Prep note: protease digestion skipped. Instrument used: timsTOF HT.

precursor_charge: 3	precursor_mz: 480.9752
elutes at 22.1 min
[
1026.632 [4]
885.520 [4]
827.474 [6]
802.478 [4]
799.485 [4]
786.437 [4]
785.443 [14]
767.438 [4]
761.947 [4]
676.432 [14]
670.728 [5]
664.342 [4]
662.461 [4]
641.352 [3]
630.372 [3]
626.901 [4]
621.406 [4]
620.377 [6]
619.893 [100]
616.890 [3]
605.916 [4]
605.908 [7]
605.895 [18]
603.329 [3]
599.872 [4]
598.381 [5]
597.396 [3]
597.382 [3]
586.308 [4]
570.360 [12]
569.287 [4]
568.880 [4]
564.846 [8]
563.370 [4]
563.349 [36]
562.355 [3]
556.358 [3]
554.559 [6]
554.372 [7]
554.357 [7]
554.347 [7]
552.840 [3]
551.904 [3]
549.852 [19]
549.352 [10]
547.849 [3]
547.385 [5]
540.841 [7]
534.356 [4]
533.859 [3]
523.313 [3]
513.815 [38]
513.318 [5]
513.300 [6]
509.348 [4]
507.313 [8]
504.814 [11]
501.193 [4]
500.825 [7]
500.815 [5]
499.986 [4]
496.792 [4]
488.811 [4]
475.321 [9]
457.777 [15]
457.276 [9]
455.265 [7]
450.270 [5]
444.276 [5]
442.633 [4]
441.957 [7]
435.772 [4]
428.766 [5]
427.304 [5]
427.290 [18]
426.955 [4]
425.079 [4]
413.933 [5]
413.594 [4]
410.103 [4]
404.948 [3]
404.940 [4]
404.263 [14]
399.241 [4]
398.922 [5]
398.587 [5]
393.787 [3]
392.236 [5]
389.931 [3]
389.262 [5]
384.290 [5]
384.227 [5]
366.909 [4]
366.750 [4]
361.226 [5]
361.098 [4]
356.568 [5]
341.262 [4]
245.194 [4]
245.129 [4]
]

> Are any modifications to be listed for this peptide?
No, none.

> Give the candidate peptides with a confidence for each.
MIRQGKAKLVILA - 99%

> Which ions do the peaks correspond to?
  245.129 b2
  384.227 b7-H2O^2
  457.276 b8^2
  504.814 b9-H2O^2
  513.815 b9^2
  554.347 b10-H2O^2
  563.349 b10^2
  569.287 b5-NH3
  586.308 b5
  619.893 b11^2
  676.432 b12^2
  767.438 b7-H2O
  785.443 b7
  1026.632 b9

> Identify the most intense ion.
Ion b11^2 is the peak at m/z 619.893: the first 11 residues (MIRQGKAKLVI), charge 2+.